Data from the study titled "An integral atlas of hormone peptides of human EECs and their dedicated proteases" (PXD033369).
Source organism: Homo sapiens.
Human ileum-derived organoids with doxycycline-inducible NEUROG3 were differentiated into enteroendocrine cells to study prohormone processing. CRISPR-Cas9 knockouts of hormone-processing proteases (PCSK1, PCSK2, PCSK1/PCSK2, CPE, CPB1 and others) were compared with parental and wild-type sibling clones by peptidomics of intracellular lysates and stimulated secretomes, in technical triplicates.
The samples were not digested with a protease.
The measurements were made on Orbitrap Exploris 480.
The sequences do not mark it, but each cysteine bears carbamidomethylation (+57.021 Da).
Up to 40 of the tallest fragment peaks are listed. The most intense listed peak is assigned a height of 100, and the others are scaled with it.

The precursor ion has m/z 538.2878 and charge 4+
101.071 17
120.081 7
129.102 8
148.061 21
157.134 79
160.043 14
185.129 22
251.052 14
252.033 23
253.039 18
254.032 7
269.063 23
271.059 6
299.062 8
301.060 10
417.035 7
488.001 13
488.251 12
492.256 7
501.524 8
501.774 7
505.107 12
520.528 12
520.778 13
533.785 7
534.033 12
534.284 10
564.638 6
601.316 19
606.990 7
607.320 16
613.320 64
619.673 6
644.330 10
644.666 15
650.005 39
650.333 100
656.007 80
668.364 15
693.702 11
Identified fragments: 148.061 y1 +E, 613.320 y16(3+), 656.007 y17(3+) +Q, 492.256 y17(4+), 693.702 y18(3+) +L, 520.528 y18(4+), 185.129 b2 +AL, 668.364 b18(3+), 157.134 a2, 533.785 parent-H2O(4+), 534.033 parent-NH3(4+), 101.071 Q immonium, 120.081 F immonium, 520.778 y18(4+) 13C, 534.284 parent-NH3(4+) 13C
Ranking:
1) ALQGAKERAHQQKKHSGFE, probability 60%